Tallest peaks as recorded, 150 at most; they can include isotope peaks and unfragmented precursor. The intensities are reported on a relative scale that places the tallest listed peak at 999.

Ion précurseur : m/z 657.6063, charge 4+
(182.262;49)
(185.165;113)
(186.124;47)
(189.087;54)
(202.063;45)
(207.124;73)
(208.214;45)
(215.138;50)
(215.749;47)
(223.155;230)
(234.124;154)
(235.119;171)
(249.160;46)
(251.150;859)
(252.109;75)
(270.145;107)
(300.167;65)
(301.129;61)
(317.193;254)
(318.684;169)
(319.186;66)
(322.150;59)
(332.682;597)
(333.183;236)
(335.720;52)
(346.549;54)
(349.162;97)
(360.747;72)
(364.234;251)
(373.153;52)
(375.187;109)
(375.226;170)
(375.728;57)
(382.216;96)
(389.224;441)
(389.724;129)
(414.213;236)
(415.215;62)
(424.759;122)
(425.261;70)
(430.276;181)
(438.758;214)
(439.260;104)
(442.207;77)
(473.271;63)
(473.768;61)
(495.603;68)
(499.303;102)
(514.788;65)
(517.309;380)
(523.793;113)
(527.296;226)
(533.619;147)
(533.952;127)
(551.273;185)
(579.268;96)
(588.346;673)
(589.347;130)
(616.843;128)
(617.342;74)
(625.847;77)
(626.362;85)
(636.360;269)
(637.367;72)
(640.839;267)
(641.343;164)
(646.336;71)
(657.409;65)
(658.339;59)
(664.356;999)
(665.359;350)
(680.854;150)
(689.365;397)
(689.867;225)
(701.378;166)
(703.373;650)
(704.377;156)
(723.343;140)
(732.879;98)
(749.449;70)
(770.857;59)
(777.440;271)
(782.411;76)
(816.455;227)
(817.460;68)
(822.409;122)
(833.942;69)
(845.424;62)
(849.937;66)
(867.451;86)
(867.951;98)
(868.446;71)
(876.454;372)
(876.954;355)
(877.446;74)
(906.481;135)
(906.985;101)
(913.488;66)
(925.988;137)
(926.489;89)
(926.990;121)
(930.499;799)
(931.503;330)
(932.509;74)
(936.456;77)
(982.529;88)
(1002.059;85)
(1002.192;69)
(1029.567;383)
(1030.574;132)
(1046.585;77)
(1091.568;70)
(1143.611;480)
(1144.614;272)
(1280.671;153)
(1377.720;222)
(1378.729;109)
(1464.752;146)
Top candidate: LHIYHLVSTVSPHNVNIDASIAAR [very strong]
Modified residues: none
Explained intensity: 83%
Bonds covered: 19 of 23
Protein: Hydrolase, haloacid dehalogenase-like family (CT1315, Q8KCU5)
Precursor neutral mass: 2626.396 Da
Fragment ions: 189.087 [internal ST] | 207.124 [internal PH-CO] | 223.155 [a2] | 235.119 [internal PH] | 251.150 [b2] | 252.109 [internal HN] | 300.167 [y3-NH3] | 301.129 [internal YH] | 317.193 [y3] | 322.150 [internal SPH] | 332.682 [b5^2] | 333.183 [b5^2 iso1] | 349.162 [internal PHN] | 364.234 [b3] | 375.187 [internal STVS] | 389.224 [b6^2] | 389.724 [b6^2 iso1] | 414.213 [internal HIY] | 415.215 [internal HIY iso1] | 430.276 [y4] | 438.758 [b7^2] | 439.260 [b7^2 iso1] | 473.271 [b8-H2O^2] | 473.768 [b8-H2O^2 iso1] | 495.603 [b13^3] | 499.303 [y5-H2O] | 517.309 [y5] | 523.793 [b9-H2O^2] | 527.296 [b4] | 533.619 [b14^3] | 533.952 [b14^3 iso1] | 551.273 [internal HIYH] | 588.346 [y6] | 589.347 [y6 iso1] | 616.843 [b11-H2O^2] | 617.342 [b11-H2O^2 iso1] | 625.847 [b11^2] | 636.360 [a5] | 637.367 [a5 iso1] | 640.839 [y12^2] | 641.343 [y12^2 iso1] | 664.356 [b5] | 665.359 [b5 iso1] | 680.854 [y13-NH3^2] | 689.365 [y13^2] | 689.867 [y13^2 iso1] | 703.373 [y7] | 704.377 [y7 iso1] | 732.879 [y14^2] | 749.449 [a6] | 777.440 [b6] | 782.411 [y15^2] | 816.455 [y8] | 817.460 [y8 iso1] | 867.451 [y17-H2O^2] | 867.951 [y17-H2O^2 iso1] | 868.446 [y17-H2O^2 iso2] | 876.454 [y17^2] | 876.954 [y17^2 iso1] | 906.481 [b16^2] | 906.985 [b16^2 iso1] | 925.988 [y18^2] | 926.489 [y18^2 iso1] | 926.990 [y18^2 iso2] | 930.499 [y9] | 931.503 [y9 iso1] | 932.509 [y9 iso2] | 982.529 [y19^2] | 1029.567 [y10] | 1030.574 [y10 iso1] | 1046.585 [b9-H2O] | 1143.611 [y11] | 1144.614 [y11 iso1] | 1280.671 [y12] | 1377.720 [y13] | 1378.729 [y13 iso1] | 1464.752 [y14]

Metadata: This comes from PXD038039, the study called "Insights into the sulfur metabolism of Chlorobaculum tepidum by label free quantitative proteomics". The sample was taken from Chlorobaculum tepidum TLS. Recorded for this sample: material: whole cell lysate; time: 20 hours post incubation. Digestion was done with trypsin. Note that fragmentation was by HCD.